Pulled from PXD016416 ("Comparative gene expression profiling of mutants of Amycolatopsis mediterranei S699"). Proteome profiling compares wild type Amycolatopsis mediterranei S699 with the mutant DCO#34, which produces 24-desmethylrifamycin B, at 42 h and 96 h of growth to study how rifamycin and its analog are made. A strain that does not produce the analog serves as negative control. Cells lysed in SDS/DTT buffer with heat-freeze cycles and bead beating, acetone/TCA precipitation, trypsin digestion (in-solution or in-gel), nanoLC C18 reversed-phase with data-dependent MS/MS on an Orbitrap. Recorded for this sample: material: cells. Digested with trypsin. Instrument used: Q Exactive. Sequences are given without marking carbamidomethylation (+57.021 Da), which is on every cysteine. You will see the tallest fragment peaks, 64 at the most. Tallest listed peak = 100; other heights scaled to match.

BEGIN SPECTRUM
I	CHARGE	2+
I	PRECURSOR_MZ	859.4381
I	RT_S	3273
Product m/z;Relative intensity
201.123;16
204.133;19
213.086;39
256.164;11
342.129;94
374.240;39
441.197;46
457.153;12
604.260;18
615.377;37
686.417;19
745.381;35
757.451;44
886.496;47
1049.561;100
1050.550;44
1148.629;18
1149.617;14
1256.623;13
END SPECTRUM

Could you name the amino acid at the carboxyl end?
K, lysine.

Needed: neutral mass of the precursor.
In daltons, 1716.862, from (m/z − 1.00728) × 2.

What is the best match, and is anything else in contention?
LDPDEVYEAALQGLGK
Confidence: very strong, 99%

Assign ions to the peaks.
a2+ = 201.123, y2+ = 204.133, int. DP = 213.086, int. AAL = 256.164, int. PDE = 342.129, y4+ = 374.240, b4+ = 441.197, int. DPDE = 457.153, int. PDEVY = 604.260, y6+ = 615.377, y7+ = 686.417, y14++ = 745.381, y8+ = 757.451, y9+ = 886.496, y10+ = 1049.561, y11+ = 1148.629